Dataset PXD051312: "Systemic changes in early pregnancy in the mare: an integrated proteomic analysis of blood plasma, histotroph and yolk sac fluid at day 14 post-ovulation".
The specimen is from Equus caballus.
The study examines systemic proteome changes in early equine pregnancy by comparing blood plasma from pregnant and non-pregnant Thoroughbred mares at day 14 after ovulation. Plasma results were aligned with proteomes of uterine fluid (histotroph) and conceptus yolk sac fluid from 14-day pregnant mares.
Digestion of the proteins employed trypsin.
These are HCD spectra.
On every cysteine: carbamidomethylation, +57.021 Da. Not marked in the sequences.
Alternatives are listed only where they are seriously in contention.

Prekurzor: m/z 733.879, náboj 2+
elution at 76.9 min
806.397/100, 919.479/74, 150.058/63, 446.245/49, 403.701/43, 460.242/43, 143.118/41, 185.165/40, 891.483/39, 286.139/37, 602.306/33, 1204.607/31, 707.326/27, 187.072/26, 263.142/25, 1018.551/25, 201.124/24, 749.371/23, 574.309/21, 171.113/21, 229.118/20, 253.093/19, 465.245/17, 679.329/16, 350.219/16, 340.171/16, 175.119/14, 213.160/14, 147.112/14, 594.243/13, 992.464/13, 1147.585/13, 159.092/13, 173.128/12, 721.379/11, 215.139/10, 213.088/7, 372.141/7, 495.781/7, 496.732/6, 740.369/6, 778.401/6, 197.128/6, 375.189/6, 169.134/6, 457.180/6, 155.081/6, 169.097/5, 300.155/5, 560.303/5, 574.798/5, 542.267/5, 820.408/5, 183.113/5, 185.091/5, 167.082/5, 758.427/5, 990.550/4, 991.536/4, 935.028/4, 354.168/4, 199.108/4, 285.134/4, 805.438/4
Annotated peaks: y1 (150.058); y2 (263.142); b2 (213.160); b3 (350.219); b4 (465.245); b5 (602.306); b6 (749.371); b6 2+ (375.189); b7 (806.397); b7 2+ (403.701); b8 (919.479); b8 2+ (460.242); b9 (1018.551); b10 (1147.585); b11 (1204.607); a2 (185.165); a5 (574.309); a6 (721.379); a7 (778.401); a8 (891.483); a9 (990.550); internal GI-CO (143.118); internal GI (171.113); internal EG (187.072); internal VE-CO (201.124); internal VE (229.118); internal HD (253.093); internal HF (285.134); internal VEG (286.139); internal EGL (300.155); internal DHFG (457.180)
Peptide call: VIHDHFGIVEGLM
Est. probability: 0.99
Modifications: none
Calculated mass: 1465.7388 Da
Cleavages seen: 11 of 12
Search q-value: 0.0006
Precursor neutral mass: 1465.743 Da
Order taken from the database: V1-I2